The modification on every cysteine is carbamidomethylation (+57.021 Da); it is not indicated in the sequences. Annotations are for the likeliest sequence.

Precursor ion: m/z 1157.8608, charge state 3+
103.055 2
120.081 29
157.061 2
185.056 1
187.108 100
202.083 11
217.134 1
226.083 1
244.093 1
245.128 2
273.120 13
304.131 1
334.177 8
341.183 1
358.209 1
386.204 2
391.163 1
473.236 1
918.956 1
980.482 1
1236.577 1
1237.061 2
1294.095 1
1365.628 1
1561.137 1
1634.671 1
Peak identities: 187.108 is y2 +PA, 334.177 is y3 +F, 202.083 is b2 +SN, 273.120 is b3 +A, 386.204 is b4 +L, 473.236 is b5 +S, 980.482 is b10, 918.956 is b18++, 1236.577 is b24++, 1365.628 is b27++ +NSG, 185.056 is b2-NH3, 245.128 is a3, 358.209 is a4, 120.081 is immonium F
Top candidate: SNALSSSPHVNGTLDKLDGYNDADNSGFSSSFPA (confidence 90%)
Modified residues: none
Precursor mass error: +3.1 ppm
Bonds covered: 10 of 33
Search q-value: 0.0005
From protein: RRM domain-containing protein (AXG93_4324s1470, A0A176W012)
Species: Marchantia polymorpha
Measured neutral mass: 3470.561 Da
Termini: one end was not made by the enzyme
Stretches of unproven order: S1-N2, S6-V10, N11-D18, G19-D24, N25-G27, F28-S31, P33-A34

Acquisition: Material from Marchantia polymorpha was analysed. For digestion, trypsin was used. For these measurements the instrument was Q Exactive and fragmentation was done by HCD.